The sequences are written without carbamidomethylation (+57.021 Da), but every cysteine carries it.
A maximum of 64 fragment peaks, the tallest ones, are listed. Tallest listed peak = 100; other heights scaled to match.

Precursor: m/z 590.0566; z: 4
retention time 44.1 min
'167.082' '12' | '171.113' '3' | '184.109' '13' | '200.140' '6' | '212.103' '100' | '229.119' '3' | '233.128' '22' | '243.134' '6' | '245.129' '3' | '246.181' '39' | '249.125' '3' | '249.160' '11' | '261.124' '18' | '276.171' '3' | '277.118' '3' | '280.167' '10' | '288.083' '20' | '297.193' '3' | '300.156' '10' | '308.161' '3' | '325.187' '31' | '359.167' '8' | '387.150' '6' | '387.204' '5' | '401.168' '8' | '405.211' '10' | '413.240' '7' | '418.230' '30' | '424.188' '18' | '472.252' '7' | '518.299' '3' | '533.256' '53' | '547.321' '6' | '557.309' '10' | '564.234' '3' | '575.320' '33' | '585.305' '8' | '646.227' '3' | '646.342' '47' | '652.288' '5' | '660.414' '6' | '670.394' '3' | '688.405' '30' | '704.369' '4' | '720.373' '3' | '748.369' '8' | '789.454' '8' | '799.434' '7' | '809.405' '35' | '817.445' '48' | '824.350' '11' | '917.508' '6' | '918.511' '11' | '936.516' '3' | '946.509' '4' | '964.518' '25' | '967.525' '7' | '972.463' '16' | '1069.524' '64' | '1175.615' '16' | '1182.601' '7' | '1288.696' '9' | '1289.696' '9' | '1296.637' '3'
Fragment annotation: [(212.103, "internal PN"), (1069.524, "y9"), (533.256, "y5"), (817.445, "b7"), (646.342, "y6"), (246.181, "y2"), (809.405, "y7"), (575.320, "b5"), (325.187, "internal PNL"), (418.230, "y4"), (688.405, "b6"), (964.518, "b8"), (233.128, "internal PY-CO"), (288.083, "internal DGD"), (424.188, "internal PYY"), (261.124, "internal PY"), (1175.615, "b10"), (972.463, "y8"), (184.109, "internal PN-CO"), (405.211, "b3"), (557.309, "b5-H2O"), (300.156, "internal ELG"), (1289.696, "b11 13C"), (1288.696, "b11"), (585.305, "internal PNLPY"), (748.369, "internal PNLPYY"), (789.454, "a7"), (401.168, "internal IDGD"), (799.434, "b7-H2O"), (413.240, "internal ELGL"), (1182.601, "y10"), (387.150, "internal DGDV"), (547.321, "a5"), (243.134, "internal EL"), (387.204, "b3-H2O"), (946.509, "b8-H2O"), (276.171, "b2"), (518.299, "b4"), (171.113, "internal LG"), (277.118, "internal FE"), (1296.637, "y11"), (936.516, "a8"), (245.129, "internal FP"), (249.125, "internal FE-CO"), (670.394, "b6-H2O"), (229.119, "internal ID")]
Candidate: KFELGLEFPNLPYYIDGDVK
Conf.: 99%
PTMs: none | Monoisotopic mass: 2356.1991 Da | Precursor error: -0.8 ppm | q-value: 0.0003 | Protein's organism: Schistosoma japonicum | Measured neutral mass: 2356.197 Da

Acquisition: The sample material stems from Homo sapiens. The study seeks substrates of the prolyl hydroxylase EglN2 in triple negative breast cancer by trapping enzyme-substrate complexes with DMOG (plus hypoxia) treatment. GST-control or GST-EglN2 pull-downs from HIF-1α-depleted breast cancer cells, under normoxia or hypoxia + DMOG, were analysed by LC-MS/MS to find binding partners. Sample conditions: material: cell lysate GST pull-down; extract: GST affinity purification, tryptic peptides. The enzyme used for digestion was trypsin. Instrument = Q Exactive; fragmentation = HCD.